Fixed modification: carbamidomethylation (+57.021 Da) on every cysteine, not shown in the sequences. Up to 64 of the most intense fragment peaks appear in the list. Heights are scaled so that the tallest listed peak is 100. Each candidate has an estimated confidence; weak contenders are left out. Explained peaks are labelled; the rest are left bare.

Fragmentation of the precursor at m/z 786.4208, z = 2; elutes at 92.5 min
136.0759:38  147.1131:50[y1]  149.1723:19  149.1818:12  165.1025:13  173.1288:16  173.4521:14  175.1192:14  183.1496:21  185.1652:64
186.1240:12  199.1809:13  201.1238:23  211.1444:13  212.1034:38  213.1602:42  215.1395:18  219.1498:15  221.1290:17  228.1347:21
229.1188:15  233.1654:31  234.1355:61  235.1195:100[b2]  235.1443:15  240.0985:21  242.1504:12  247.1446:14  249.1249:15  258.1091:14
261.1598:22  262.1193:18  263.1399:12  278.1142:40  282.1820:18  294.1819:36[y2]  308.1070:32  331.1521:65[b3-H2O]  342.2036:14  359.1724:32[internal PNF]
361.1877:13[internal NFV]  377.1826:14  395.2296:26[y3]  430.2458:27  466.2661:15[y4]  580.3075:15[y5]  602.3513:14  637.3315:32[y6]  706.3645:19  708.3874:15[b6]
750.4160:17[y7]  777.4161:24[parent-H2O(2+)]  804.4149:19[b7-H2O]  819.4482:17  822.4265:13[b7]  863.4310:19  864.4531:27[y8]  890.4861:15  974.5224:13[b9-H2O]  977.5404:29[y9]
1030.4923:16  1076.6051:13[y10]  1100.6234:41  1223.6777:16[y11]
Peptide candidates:
1. HPNFVLNLGNATFK (prob. 99%)
Formula: C73H110N20O19
Monoisotopic mass: 1570.8256 Da
Share of listed intensity explained: 37%
Backbone bonds with an ion: 12 of 13
Source protein: UDP-N-acetylenolpyruvoylglucosamine reductase (murB, Q8RDQ3)
Position in protein: 239-252
Protein's organism: Fusobacterium nucleatum
Precursor neutral mass: 1570.827 Da
Residues the ladder does not order: H1-P2

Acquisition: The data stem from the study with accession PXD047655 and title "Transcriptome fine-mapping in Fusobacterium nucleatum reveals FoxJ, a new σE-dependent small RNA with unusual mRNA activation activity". Organism of origin: Fusobacterium nucleatum subsp. nucleatum ATCC 23726. Recorded for this sample: strain: ATCC 23726; material: cells; genome: NZ_CP028109.1. Enzyme used for proteolysis: trypsin. Instrument: Orbitrap Fusion, HCD.